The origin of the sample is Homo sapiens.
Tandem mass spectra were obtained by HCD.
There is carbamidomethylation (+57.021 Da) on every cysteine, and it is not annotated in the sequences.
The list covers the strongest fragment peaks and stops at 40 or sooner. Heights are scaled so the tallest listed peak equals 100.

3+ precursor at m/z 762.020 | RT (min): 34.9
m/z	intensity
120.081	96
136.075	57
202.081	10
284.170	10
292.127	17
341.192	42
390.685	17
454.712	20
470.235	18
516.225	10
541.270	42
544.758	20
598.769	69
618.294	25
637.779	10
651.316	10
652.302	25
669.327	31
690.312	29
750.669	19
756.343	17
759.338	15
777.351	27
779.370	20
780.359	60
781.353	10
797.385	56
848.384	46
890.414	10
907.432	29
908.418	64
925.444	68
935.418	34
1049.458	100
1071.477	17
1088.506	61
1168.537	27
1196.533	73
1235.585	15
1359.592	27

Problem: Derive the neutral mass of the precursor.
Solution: That works out to 2283.038 Da: (m/z − 1.00728) × 3.

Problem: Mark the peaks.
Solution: 120.08 (imm F), 136.08 (imm Y), 202.08 (internal SN), 284.17 (y2), 292.13 (internal YQ), 341.19 (y3), 390.69 (y7-17^2), 454.71 (y8-17^2), 470.24 (y4), 516.23 (b9-18^2), 541.27 (y5), 544.76 (y9^2), 598.77 (b10^2), 618.29 (y10^2), 651.32 (y6-18), 652.30 (y6-17), 669.33 (y6), 690.31 (b5), 756.34 (precursor-17^3), 759.34 (b6-18), 777.35 (b6), 779.37 (y7-18), 780.36 (y7-17), 797.39 (y7), 848.38 (b7), 907.43 (y8-18), 908.42 (y8-17), 925.44 (y8), 935.42 (b8), 1049.46 (b9), 1071.48 (y9-17), 1088.51 (y9), 1168.54 (a10), 1196.53 (b10), 1235.59 (y10), 1359.59 (b11)

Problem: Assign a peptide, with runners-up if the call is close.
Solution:
- ERFEQSASNFYQQQAEGHK: 0.90

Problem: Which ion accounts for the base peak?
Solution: m/z 1049.458 is identified as b9, representing the first 9 residues (ERFEQSASN), charge 1+.

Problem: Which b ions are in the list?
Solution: b5, b6, b7, b8, b9, b10 and b11.